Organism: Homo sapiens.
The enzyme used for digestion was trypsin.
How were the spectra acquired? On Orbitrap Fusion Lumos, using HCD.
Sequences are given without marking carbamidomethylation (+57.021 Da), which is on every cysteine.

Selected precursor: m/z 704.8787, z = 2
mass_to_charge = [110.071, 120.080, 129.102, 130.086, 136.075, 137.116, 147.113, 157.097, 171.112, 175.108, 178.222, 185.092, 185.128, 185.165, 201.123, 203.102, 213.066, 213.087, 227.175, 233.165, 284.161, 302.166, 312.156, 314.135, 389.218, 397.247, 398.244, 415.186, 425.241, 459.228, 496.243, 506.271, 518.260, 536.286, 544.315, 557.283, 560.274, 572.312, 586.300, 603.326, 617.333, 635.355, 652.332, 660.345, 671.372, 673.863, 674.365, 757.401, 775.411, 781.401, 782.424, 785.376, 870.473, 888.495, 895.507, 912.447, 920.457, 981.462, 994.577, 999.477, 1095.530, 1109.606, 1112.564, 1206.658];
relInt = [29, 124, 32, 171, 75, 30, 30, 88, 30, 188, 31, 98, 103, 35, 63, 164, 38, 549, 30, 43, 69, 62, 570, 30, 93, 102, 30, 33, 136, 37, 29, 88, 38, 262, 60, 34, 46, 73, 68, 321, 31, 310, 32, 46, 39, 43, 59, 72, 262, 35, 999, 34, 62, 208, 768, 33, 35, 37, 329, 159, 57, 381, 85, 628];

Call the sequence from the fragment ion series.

Taking the precursor at m/z 704.8787 with its charge of 2+, we get a neutral mass of 1407.743 Da.

Reading from the C-terminal end, the y series starts at water plus a proton (19.018):
y1 185.128: +166.110 = R(+10.01)
y3 389.218: +204.090 = a gap that fits F + G (order open)
y4 536.286: +147.068 = F
y5 635.355: +99.069 = V
y6 782.424: +147.069 = F
y7 895.507: +113.083 = L/I
y8 994.577: +99.070 = V
y9 1109.606: +115.029 = D
y10 1206.658: +97.052 = P
MH+ - last y ion: 202.09 = a gap that fits A + M, or T + T (order open)

b ladder from the N-terminus, baseline proton = 1.007:
b2 203.102: +202.095 = a gap that fits A + M, or T + T (order open)
b4 415.186: +212.084 = a gap that fits D + P (order open)

Reading, N- to C-terminus: <gap 202.095>PDVLFVF<gap 204.090>R(+10) (unresolved stretches are given as masses). L is written for L/I.

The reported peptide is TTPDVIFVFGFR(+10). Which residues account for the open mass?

202.095 Da is TT, whose residues add up to 202.095.
204.090 Da is GF, whose residues add up to 204.090.
The whole peptide comes to 1407.743 Da, against 1407.743 measured.

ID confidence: high, 99%
Matched peaks: 782.42 [y6], 895.51 [y7], 1206.66 [y10], 312.16 [PDV internal], 213.09 [PD internal], 1109.61 [y9], 994.58 [y8], 635.36 [y5], 536.29 [y4], 175.11 [a2], 203.10 [b2], 425.24 [PDVI internal], 120.08 [immonium F], 185.13 [y1], 185.09 [b2-H2O], 389.22 [y3], 572.31 [PDVIF internal], 415.19 [b4], 314.14 [TPD internal], 496.24 [b5-H2O]